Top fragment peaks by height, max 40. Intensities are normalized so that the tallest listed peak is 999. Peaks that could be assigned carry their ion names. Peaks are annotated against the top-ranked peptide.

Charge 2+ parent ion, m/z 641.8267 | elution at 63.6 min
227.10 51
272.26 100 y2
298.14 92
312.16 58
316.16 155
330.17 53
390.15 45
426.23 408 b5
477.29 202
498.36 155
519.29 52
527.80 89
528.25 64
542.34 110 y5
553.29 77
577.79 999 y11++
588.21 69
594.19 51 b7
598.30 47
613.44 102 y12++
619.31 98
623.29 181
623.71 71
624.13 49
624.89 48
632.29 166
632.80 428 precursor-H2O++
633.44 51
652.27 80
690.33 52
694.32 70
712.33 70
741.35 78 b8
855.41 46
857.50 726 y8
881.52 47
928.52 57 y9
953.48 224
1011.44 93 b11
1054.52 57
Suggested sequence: GAPEAPAFGNVPR (secure)
Modified residues: none
Chemical formula: C57H87N17O17
Precursor mass error: -6.0 ppm
Bonds covered: 7 of 12
Protein match: Uncharacterized protein (AB1Y20_021261, A0AB34JLJ7)
Position in protein: 477-489
Neutral mass: 1281.639 Da

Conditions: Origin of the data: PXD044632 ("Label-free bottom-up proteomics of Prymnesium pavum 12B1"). Species of origin: Prymnesium parvum. Recorded for this sample: strain: 12B1; material: lyophilized cell pellet; extract: tryptic peptides (urea/SDS lysate). Protease used: trypsin. Acquisition details: instrument Orbitrap Fusion, fragmentation CID. Fragments were measured at unit resolution, so match them within 0.5 m/z.